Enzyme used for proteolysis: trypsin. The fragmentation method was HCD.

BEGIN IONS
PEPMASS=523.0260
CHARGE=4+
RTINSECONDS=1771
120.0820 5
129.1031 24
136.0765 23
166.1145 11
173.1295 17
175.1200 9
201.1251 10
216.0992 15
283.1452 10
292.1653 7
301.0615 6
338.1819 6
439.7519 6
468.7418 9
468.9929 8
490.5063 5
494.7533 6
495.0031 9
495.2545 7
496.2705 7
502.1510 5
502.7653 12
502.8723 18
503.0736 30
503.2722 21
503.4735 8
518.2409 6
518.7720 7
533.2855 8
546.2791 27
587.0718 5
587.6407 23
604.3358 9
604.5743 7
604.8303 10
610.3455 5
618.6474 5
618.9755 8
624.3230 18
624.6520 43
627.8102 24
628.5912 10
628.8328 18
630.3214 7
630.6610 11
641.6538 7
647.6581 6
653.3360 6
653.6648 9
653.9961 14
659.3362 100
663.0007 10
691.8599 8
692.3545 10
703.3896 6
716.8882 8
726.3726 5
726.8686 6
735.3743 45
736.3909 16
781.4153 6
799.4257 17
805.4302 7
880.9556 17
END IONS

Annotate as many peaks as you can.
659.3362 [y16+++], 735.3743 [y12++], 546.2791 [y9++], 627.8102 [y10++], 587.6407 [y14+++], 136.0765 [Y immonium], 799.4257 [y13++], 880.9556 [y14++], 173.1295 [a2], 216.0992 [internal SQ], 502.7653 [y8++], 166.1145 [y2++], 630.6610 [y15+++ 13C], 201.1251 [b2], 495.0031 [y16++++ 13C], 175.1200 [y1], 691.8599 [y11++], 533.2855 [y13+++], 292.1653 [internal YK], 630.3214 [y15+++], 495.2545 [y16++++ 13C2], 518.7720 [parent-NH3++++], 494.7533 [y16++++], 338.1819 [y5++], 726.8686 [y12-NH3++], 726.3726 [y12-H2O++]

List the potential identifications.
- LSQYKSKYSSLEQSERR - 99%